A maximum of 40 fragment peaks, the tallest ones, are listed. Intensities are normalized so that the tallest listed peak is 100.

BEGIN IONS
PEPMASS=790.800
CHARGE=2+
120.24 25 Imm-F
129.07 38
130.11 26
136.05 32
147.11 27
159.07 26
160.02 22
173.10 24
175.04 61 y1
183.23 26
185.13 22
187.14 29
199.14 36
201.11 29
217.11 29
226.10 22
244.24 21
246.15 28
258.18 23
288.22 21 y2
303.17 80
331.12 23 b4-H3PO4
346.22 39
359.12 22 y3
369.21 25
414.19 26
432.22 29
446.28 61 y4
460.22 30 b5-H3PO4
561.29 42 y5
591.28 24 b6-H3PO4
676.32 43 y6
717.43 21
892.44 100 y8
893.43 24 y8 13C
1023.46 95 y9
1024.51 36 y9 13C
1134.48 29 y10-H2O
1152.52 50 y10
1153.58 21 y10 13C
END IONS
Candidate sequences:
- GGS(+79.97)FEMTDDDSAIR (0.99)
Bonds covered: 9 of 13
Protein: ATP-dependent RNA helicase DHX30 (Dhx30, Q99PU8)
Position in protein: 247-260
Taxon: Mus musculus
Measured neutral mass: 1579.585 Da

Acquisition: Source species: Mus musculus. Which instrument? Orbitrap Fusion Lumos. Expect fragment mass errors of up to 0.5 m/z.